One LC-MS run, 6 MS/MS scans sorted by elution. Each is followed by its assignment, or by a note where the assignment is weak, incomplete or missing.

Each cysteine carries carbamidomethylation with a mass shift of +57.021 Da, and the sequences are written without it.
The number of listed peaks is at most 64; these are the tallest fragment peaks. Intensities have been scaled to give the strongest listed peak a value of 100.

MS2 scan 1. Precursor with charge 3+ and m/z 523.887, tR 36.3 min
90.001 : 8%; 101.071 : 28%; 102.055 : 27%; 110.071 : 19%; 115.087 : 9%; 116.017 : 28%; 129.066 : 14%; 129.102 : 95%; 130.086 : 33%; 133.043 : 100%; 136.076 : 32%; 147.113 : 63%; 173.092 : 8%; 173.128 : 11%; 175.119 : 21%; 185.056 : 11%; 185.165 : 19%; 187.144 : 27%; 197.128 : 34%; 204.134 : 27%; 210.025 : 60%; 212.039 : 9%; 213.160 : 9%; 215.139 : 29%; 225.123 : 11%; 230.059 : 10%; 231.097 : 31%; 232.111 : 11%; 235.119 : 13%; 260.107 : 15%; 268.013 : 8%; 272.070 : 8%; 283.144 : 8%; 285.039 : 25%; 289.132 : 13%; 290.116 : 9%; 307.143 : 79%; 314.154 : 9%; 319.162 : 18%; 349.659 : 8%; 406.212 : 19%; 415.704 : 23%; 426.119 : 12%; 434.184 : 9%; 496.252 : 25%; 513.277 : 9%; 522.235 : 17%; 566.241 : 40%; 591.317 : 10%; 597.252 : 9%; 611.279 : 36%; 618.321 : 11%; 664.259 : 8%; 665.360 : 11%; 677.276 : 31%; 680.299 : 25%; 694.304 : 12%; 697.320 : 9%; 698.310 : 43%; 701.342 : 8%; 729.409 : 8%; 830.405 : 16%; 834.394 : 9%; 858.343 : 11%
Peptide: ELDRN[+0.9840]SCQCVCK
Match probability: 98%
Neutral mass: 1568.639 Da
Identified fragments: Q immonium = 101.071, a1 = 102.055, y1-H2O = 129.102, y1-NH3 = 130.086, C(cam) immonium = 133.043, y1 = 147.113, a2 = 215.139, b2-H2O = 225.123, y2-H2O = 289.132, y2-NH3 = 290.116, y2 = 307.143, b6-H2O++ = 349.659, y3 = 406.212, b4-H2O = 496.252, y4 = 566.241, b5-H2O = 611.279, y10++ = 664.259, y5-NH3 = 677.276, y5 = 694.304, b6-H2O = 698.310, b7-H2O = 858.343

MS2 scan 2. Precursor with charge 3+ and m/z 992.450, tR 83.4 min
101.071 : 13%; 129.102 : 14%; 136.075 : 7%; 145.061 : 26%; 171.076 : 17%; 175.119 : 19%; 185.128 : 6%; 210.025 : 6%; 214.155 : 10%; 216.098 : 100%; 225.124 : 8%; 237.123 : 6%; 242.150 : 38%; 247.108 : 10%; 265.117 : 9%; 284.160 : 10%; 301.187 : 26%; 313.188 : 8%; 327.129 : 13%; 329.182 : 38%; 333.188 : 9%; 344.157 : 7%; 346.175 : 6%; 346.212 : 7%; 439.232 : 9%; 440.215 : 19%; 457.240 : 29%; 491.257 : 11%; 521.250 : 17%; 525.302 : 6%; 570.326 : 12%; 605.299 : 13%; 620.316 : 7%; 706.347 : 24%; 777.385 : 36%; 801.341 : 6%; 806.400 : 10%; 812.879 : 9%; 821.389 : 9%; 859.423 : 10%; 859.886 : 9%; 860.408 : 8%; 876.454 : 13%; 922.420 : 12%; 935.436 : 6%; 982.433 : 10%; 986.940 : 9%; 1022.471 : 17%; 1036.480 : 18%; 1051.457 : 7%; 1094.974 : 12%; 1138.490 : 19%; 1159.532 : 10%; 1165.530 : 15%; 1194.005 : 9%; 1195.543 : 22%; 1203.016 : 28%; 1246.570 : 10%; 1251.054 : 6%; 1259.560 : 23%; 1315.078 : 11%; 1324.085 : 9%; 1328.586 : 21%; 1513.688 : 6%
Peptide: SGALQIESSEESDQGKYECVATNSAGTR picked at isotope +1
Match probability: 90%
Neutral mass: 2974.328 Da (M+1 peak)
Identified fragments: Q immonium = 101.071, Y immonium = 136.075, b2 = 145.061, y1 = 175.119, internal-AL = 185.128, internal-LQ-CO = 214.155, b3 = 216.098, internal-LQ = 242.150, a4 = 301.187, internal-ALQ = 313.188, b4 = 329.182, y3 = 333.188, b5-H2O = 439.232, b5-NH3 = 440.215, b5 = 457.240, y5 = 491.257, b6 = 570.326, y6 = 605.299, y7 = 706.347, y8 = 777.385, y15-NH3++ = 812.879, y15++ = 821.389, y9-NH3 = 859.423, y9 = 876.454, y17++ = 922.420, y18++ = 986.940, y10 = 1036.480, y19++ = 1051.457, y20++ = 1094.974, y21++ = 1138.490, y11 = 1165.530, y22-H2O++ = 1194.005, y22++ = 1203.016, y23++ = 1259.560, y24-NH3++ = 1315.078, y12 = 1328.586

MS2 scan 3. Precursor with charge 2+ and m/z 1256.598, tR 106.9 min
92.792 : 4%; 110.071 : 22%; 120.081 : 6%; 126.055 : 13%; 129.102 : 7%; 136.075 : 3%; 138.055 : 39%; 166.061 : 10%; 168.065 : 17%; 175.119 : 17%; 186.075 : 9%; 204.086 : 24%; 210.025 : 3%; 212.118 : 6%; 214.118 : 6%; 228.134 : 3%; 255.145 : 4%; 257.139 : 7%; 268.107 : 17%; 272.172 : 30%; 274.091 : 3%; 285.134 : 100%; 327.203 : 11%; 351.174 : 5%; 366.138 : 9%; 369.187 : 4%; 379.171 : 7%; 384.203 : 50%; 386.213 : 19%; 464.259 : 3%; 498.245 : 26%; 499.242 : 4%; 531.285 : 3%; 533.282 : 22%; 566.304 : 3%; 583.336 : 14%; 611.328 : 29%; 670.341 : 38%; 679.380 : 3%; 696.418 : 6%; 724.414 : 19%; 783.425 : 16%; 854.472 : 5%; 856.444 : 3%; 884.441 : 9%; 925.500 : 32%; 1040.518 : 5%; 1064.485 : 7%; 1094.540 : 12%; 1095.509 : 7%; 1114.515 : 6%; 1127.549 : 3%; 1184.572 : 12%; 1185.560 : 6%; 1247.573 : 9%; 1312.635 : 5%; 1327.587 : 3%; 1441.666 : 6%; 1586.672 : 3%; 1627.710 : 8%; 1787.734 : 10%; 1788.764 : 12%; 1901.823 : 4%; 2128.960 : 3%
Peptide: FHVNLLCGEEQGSDAALHFNPR picked at isotope +1
Match probability: 90%
Neutral mass: 2511.181 Da (M+1 peak)
Identified fragments: H immonium = 110.071, F immonium = 120.081, y1 = 175.119, internal-VN = 214.118, internal-NL = 228.134, y2-NH3 = 255.145, a2 = 257.139, y2 = 272.172, b2 = 285.134, internal-VNL = 327.203, internal-HVN = 351.174, y3-NH3 = 369.187, b3 = 384.203, y3 = 386.213, internal-HVNL = 464.259, b4 = 498.245, y4 = 533.282, a5 = 583.336, b5 = 611.328, y5 = 670.341, a6 = 696.418, b6 = 724.414, y6 = 783.425, y7 = 854.472, a7 = 856.444, b7 = 884.441, y8 = 925.500, y9 = 1040.518, y19++ = 1064.485, y10 = 1127.549, y11 = 1184.572, prec-NH3++ = 1247.573, y12 = 1312.635, b11 = 1327.587, y13 = 1441.666, b14 = 1586.672

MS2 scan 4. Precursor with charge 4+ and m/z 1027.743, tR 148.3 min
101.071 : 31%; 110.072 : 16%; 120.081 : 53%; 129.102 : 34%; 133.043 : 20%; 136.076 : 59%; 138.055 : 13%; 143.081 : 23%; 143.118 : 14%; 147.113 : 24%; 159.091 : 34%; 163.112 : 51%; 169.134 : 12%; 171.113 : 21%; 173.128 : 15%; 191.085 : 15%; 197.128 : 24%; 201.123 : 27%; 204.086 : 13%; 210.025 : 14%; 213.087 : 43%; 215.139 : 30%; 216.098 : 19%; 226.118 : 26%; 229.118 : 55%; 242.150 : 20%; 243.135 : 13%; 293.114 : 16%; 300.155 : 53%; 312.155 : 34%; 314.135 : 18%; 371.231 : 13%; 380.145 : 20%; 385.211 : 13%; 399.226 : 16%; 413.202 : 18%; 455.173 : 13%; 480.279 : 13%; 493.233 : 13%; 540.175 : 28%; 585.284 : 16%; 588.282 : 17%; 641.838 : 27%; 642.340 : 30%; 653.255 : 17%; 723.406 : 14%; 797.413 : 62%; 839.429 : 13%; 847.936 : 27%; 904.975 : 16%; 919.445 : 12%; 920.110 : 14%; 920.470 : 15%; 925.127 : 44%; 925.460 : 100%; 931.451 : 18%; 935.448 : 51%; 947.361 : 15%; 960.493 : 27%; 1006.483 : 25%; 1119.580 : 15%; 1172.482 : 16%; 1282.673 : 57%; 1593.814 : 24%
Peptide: VEAVDADCSPQFSQICSYEIITPDVPFTVDKDGYIK picked at isotope +1
Match probability: 90%
Neutral mass: 4106.943 Da (M+1 peak)
Identified fragments: Q immonium = 101.071, F immonium = 120.081, y1-H2O = 129.102, C(cam) immonium = 133.043, Y immonium = 136.076, y1 = 147.113, a2 = 201.123, b2 = 229.118, b3 = 300.155, internal-PDV = 312.155, internal-TPD = 314.135, a4 = 371.231, internal-SYE = 380.145, b4 = 399.226, internal-TPDV = 413.202, y4 = 480.279, internal-CSYE = 540.175, b6 = 585.284, y11++ = 641.838, y11++ iso1 = 642.340, y6 = 723.406, y14++ = 797.413, y15-NH3++ = 839.429, y15++ = 847.936, y8-NH3 = 920.470, b9 = 947.361, b11 = 1172.482, y11 = 1282.673, y14 = 1593.814

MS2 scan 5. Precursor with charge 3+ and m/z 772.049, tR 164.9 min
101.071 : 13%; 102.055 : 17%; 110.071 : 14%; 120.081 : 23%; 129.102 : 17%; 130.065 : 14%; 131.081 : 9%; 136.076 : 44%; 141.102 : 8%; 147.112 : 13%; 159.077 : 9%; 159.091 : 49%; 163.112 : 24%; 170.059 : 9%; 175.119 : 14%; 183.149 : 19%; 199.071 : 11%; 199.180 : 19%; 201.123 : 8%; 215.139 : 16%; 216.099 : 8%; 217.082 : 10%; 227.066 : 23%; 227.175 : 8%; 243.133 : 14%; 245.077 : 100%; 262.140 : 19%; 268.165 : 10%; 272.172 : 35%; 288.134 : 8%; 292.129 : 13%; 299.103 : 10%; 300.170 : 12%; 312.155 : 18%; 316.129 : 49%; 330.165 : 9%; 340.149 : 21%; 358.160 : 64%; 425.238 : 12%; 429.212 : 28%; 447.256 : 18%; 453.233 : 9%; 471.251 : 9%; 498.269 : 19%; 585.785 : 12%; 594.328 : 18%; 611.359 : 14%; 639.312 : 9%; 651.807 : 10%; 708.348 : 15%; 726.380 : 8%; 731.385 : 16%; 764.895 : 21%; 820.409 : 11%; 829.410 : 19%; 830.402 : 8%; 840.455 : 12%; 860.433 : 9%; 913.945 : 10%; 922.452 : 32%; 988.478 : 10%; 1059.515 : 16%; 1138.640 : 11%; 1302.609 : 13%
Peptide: EDLIWELLN[+0.9840]QAQEHFGKDK
Match probability: 65%
Close rivals: EDLIWELLNQ[+0.9840]AQEHFGKDK, probability 30%
The site of the modification is ambiguous.
Neutral mass: 2313.125 Da
Identified fragments (best match): Q immonium = 101.071, a1 = 102.055, H immonium = 110.071, F immonium = 120.081, y1-H2O = 129.102, y1 = 147.112, W immonium = 159.091, internal-LI-CO = 199.180, internal-EL-CO = 215.139, a2 = 217.082, b2-H2O = 227.066, internal-LI = 227.175, internal-EL = 243.133, b2 = 245.077, y2 = 262.140, internal-WE-CO = 288.134, internal-IW = 300.170, internal-WE = 316.129, a3 = 330.165, b3-H2O = 340.149, b3 = 358.160, internal-IWE = 429.212, y4 = 447.256, b4-H2O = 453.233, b4 = 471.251, y10-NH3++ = 585.785, y5 = 594.328, b5-H2O = 639.312, y11++ = 651.807, y12++ = 708.348, y6 = 731.385, y13++ = 764.895, y14-H2O++ = 820.409, y14++ = 829.410, y7 = 860.433, y15-NH3++ = 913.945, y15++ = 922.452, y8 = 988.478, y9 = 1059.515, y11 = 1302.609

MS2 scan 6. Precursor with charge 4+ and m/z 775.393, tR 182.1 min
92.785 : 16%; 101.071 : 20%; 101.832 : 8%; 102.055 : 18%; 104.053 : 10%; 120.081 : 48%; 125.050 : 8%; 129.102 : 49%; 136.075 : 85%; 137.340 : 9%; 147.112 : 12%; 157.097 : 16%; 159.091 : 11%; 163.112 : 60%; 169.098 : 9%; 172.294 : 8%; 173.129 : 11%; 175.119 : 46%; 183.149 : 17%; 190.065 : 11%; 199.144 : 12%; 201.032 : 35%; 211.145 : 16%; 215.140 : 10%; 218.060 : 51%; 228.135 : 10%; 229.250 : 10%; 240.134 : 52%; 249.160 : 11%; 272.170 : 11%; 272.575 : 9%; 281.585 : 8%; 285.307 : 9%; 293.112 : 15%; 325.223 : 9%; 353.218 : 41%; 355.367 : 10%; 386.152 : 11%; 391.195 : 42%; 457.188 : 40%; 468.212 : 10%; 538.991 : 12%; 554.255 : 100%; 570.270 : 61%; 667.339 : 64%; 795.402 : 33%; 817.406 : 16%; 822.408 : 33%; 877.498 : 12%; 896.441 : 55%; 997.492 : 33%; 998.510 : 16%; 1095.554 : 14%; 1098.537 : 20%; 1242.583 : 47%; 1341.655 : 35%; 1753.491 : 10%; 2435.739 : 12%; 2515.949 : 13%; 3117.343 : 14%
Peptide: GCPAALPLSNLYETLGVVGSTTTQLYTDR picked at isotope +1
Match probability: 80%
Close rivals: GCPAALPLSN[+0.9840]LYETLGVVGSTTTQLYTDR, probability 5%
The 1 Da shift has two readings: isotope or deamidation.
Neutral mass: 3097.543 Da (M+1 peak)
Identified fragments (best match): Q immonium = 101.071, E immonium = 102.055, internal-GV-CO = 129.102, Y immonium = 136.075, internal-GV = 157.097, internal-PA = 169.098, y1 = 175.119, internal-LP-CO = 183.149, a2 = 190.065, internal-VV = 199.144, internal-LP = 211.145, internal-TL = 215.140, b2 = 218.060, internal-NL = 228.135, internal-PAA = 240.134, internal-YE = 293.112, internal-PAAL = 353.218, b4 = 386.152, y3 = 391.195, b5 = 457.188, y4 = 554.255, b6 = 570.270, y5 = 667.339, y6 = 795.402, y7 = 896.441, y8 = 997.492, y9 = 1098.537, y11 = 1242.583, y12 = 1341.655

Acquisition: Source organism: Homo sapiens. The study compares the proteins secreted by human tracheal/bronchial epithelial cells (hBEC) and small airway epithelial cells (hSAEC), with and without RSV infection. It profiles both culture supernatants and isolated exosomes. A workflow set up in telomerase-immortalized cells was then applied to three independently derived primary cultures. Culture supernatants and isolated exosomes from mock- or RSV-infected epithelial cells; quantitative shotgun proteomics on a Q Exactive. The protein sample was treated with trypsin for digestion. Fragmentation = HCD.